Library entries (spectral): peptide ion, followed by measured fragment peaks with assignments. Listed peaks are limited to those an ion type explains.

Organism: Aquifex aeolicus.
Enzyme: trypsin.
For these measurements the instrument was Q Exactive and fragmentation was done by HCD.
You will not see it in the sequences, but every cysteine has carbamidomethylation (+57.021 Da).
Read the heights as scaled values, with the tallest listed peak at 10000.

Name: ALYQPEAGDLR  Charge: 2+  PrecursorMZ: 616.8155
757.384[10000] y7
288.203[2778] y2
175.119[2527] y1
298.140[2217] int PEA
157.134[2157] a2
185.128[1648] b2
1048.512[1356] y9
531.289[1214] y5
868.425[812] y8-NH3
885.441[812] y8
379.197[676] y7++
348.194[649] b3
244.092[612] int AGD
702.337[516] b6
660.339[471] y6
Chance of being right: 99%

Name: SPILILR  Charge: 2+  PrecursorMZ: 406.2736
514.371[10000] y4
627.455[6543] y5
157.097[3586] a2
401.287[3408] y3
185.092[2551] b2
183.149[2542] int PI-CO
362.758[2137] y6++
175.119[1775] y1
199.180[1097] int IL-CO
298.176[1021] b3
211.144[1006] int PI
288.202[869] y2
227.175[809] int IL
271.176[649] y2-NH3
724.507[555] y6
280.166[326] b3-H2O
384.262[230] y3-NH3
324.229[229] int PIL
411.260[227] b4
497.346[203] y4-NH3
340.260[201] int ILI
Chance of being right: 99%